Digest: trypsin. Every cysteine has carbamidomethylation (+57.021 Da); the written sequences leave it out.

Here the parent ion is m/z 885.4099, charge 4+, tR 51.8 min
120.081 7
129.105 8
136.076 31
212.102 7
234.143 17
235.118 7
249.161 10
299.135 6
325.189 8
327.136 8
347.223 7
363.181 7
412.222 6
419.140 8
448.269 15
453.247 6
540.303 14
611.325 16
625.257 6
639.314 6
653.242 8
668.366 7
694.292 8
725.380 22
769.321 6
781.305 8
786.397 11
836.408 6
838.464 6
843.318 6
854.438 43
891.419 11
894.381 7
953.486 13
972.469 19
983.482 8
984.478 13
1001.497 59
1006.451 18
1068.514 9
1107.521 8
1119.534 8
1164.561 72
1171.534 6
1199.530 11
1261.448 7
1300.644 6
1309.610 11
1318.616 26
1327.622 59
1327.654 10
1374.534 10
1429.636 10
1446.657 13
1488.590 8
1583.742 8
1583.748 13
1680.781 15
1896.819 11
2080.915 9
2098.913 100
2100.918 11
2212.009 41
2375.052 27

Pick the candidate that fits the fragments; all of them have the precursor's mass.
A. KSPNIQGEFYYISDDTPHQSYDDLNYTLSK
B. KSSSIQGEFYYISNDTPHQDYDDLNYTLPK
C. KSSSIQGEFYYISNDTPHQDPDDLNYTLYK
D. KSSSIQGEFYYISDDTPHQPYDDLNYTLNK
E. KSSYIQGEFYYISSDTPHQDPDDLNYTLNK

Best fit: A

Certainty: secure
Peak assignments: 120.081 [imm F] | 136.076 [imm Y] | 212.102 [internal PN] | 234.143 [y2] | 235.118 [internal PH] | 299.135 [internal SPN] | 347.223 [y3] | 419.140 [internal SDDT] | 448.269 [y4] | 540.303 [b5] | 611.325 [y5] | 668.366 [b6] | 725.380 [b7] | 836.408 [b8-18] | 838.464 [y7] | 854.438 [b8] | 891.419 [y15^2+] | 953.486 [y8] | 983.482 [b9-18] | 984.478 [b9-17] | 1001.497 [b9] | 1006.451 [y17^2+] | 1068.514 [y9] | 1164.561 [b10] | 1309.610 [b11-18] | 1318.616 [y11] | 1327.622 [b11] | 1429.636 [y12-17] | 1446.657 [y12] | 1583.742 [y13] | 1680.781 [y14] | 1896.819 [y16] | 2080.915 [y18-18] | 2098.913 [y18] | 2212.009 [y19] | 2375.052 [y20]